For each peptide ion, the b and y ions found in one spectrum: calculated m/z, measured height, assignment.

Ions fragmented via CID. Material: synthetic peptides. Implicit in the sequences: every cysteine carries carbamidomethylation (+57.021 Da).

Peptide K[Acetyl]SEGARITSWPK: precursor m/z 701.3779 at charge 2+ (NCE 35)
[1255.643,3](b11+)  [1231.643,2](y11+)  [1158.590,100](b10+)  [1144.611,3](y10+)
[1015.568,8](y9+)  [972.511,13](b9+)  [887.510,3](y7+)  [885.479,10](b8+)
[784.431,6](b7+)  [731.409,4](y6+)  [671.347,10](b6+)  [628.325,3](b11++)
[618.325,5](y5+)  [616.325,8](y11++)  [579.799,4](b10++)  [572.809,7](y10++)
[517.277,5](y4+)  [515.246,2](b5+)  [508.288,7](y9++)  [486.759,2](b9++)
[444.209,1](b4+)  [443.243,1](b8++)  [430.245,6](y3+)  [387.187,2](b3+)
[258.145,3](b2+)  [244.166,27](y2+)

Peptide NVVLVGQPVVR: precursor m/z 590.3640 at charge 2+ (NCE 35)
[1005.609,12](b10+)  [966.609,31](y9+)  [906.541,3](b9+)  [867.541,47](y8+)
[754.457,47](y7+)  [710.420,37](b7+)  [655.389,100](y6+)  [598.367,17](y5+)
[582.361,13](b6+)  [533.343,2](y10++)  [525.340,74](b5+)  [483.808,24](y9++)
[470.309,47](y4+)  [426.271,33](b4+)  [313.187,30](b3+)  [274.187,3](y2+)
[214.119,9](b2+)  [175.119,2](y1+)

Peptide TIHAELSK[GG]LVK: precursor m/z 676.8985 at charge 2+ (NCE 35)
[1206.684,7](b10+)  [1138.658,4](y9+)  [1107.616,3](b9+)  [1001.599,19](y8+)
[994.532,2](b8+)  [930.562,12](y7+)  [801.519,9](y6+)  [752.394,2](b7+)
[688.435,8](y5+)  [665.362,5](b6+)  [626.375,4](y10++)  [603.846,5](b10++)
[601.403,4](y4+)  [569.833,100](y9++)  [554.311,2](b9++)  [552.278,6](b5+)
[423.235,3](b4+)  [401.263,1](y6++)  [359.265,2](y3+)  [352.198,9](b3+)
[333.184,1](b6++)  [246.181,2](y2+)

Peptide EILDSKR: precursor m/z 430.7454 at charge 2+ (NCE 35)
[731.441,7](y6+)  [686.372,4](b6+)  [618.357,100](y5+)  [558.277,2](b5+)
[505.273,42](y4+)  [471.245,4](b4+)  [390.246,47](y3+)  [366.224,38](y6++)
[356.218,11](b3+)  [343.690,5](b6++)  [309.682,41](y5++)  [303.214,22](y2+)
[253.140,2](y4++)  [243.134,30](b2+)  [175.119,17](y1+)

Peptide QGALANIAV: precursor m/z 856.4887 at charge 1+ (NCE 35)
[739.410,100](b8+)  [668.373,89](b7+)  [600.372,11](y6+)  [555.289,11](b6+)
[441.246,11](b5+)  [416.250,5](y4+)  [370.208,5](b4+)